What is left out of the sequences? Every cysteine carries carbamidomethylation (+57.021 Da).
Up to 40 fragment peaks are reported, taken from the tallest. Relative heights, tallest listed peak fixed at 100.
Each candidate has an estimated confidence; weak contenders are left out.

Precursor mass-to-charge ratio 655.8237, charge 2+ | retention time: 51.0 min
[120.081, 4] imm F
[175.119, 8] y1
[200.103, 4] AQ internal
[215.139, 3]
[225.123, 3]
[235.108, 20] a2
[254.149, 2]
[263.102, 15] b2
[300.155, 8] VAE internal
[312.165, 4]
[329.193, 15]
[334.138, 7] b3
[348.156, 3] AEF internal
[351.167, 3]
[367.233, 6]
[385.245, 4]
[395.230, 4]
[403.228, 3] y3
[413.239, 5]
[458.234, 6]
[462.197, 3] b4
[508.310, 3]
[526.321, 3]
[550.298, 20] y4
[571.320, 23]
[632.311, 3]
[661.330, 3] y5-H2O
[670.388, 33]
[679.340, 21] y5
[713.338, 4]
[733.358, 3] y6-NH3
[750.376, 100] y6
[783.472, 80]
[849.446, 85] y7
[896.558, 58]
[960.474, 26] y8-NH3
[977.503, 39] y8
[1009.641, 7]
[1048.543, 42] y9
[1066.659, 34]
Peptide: DFAQVAEFLDR (prob. 0.99)
Mods: none | Elemental formula: C59H87N15O19 | Calculated mass: 1309.6303 Da | Precursor mass error: +2.0 ppm | Matched intensity: 58% | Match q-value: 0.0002 | Precursor neutral mass: 1309.633 Da

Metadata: organism=Polytomella sp. SAG 198.80. Total cell proteins stacked in 12% SDS-PAGE, in-gel trypsin digestion; nanoLC-MS/MS on Ultimate 3000 RSLCnano with C18 column (80 min gradient) and Q Exactive HF; label-free MS1 quantification. Sample details: strain: SAG 198.80; material: cells; medium: HBP medium with butyrate (1 gC/L); time: exponential growth phase. Enzyme: trypsin. Mass spectrometer: Q Exactive HF.